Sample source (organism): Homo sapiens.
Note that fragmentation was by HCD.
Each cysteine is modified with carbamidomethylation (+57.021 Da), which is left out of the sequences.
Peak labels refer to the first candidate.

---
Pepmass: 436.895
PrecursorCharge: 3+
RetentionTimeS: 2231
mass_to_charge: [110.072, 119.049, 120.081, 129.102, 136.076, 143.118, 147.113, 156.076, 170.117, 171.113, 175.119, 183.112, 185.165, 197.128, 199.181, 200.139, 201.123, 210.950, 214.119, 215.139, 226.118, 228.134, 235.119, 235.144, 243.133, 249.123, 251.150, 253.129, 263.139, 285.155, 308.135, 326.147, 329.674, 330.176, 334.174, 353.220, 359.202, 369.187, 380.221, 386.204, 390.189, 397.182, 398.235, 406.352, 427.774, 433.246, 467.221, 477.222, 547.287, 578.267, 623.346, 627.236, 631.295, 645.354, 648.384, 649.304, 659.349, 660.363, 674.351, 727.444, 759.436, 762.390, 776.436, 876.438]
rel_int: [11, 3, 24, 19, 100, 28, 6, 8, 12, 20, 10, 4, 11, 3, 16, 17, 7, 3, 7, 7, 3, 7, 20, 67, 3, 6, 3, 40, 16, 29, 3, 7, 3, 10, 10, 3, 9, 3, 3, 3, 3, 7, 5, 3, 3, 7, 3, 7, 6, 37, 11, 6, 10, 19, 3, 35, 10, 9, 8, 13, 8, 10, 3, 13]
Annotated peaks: 156.08 [y1], 253.13 [y2], 390.19 [y3], 477.22 [y4], 578.27 [y5], 649.30 [y6], 762.39 [y7], 876.44 [y8], 263.14 [b2], 334.17 [b3], 433.25 [b4], 547.29 [b5], 660.36 [b6], 235.12 [y2-18], 631.30 [y6-18], 235.14 [a2], 143.12 [internal VA-28], 171.11 [internal VA], 200.14 [internal NL-28], 214.12 [internal VN], 228.13 [internal NL], 285.16 [internal AVN], 308.14 [internal TSH-18], 326.15 [internal TSH], 397.18 [internal ATSH], 110.07 [imm(H)], 136.08 [imm(Y)]
Peptide: YVAVNLATSHPH
Confidence: firm, 99%
Modified residues: none; Chemical formula: C59H89N17O17; Explained intensity: 67%; Protein's organism: Homo sapiens; Residues whose order the peaks leave open: Y1-V2